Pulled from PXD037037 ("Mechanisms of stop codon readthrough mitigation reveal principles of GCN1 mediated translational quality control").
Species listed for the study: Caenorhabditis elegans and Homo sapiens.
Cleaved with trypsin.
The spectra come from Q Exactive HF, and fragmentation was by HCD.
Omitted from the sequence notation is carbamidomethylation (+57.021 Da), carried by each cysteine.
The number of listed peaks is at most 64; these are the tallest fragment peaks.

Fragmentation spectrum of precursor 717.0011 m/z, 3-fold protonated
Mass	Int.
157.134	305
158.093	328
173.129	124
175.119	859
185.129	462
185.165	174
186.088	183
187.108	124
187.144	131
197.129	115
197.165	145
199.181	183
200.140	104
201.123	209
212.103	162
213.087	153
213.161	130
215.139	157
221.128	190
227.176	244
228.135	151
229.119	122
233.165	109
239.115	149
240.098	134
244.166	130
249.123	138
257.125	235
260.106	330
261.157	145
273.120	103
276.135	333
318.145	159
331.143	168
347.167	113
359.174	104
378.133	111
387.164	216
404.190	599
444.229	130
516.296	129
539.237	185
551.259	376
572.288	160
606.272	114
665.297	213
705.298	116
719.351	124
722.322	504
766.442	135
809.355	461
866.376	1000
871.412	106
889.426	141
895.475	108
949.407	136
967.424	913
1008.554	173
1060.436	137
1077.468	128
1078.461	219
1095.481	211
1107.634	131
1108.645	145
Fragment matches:
157.134  a2
158.093  y1-NH3
175.119  y1
185.129  b2
221.128  internal TF-CO
249.123  internal TF
257.125  internal QQ
260.106  internal MQ
273.120  y2-NH3
276.135  y5++
331.143  internal AMQ
347.167  y3
387.164  y4-NH3
404.190  y4
444.229  b4
539.237  y11-H2O++
551.259  y5
572.288  b5
665.297  y6
705.298  y7-NH3
719.351  b6
722.322  y7
809.355  y8
866.376  y9
889.426  b8-H2O
949.407  y10-H2O
967.424  y10
1077.468  y11-H2O
1078.461  y11-NH3
1095.481  y11
ID: IAMQQFSTFQTGSGNFGGDR - almost certain, 99%
Mods: none
Molecular formula: C92H137N27O31S
Calculated mass: 2147.9695 Da
Bond coverage: 14 of 19
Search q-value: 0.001
Protein: MaoC-like domain-containing protein (maoc-1, Q19058)
Organism: Caenorhabditis elegans
Neutral mass: 2147.981 Da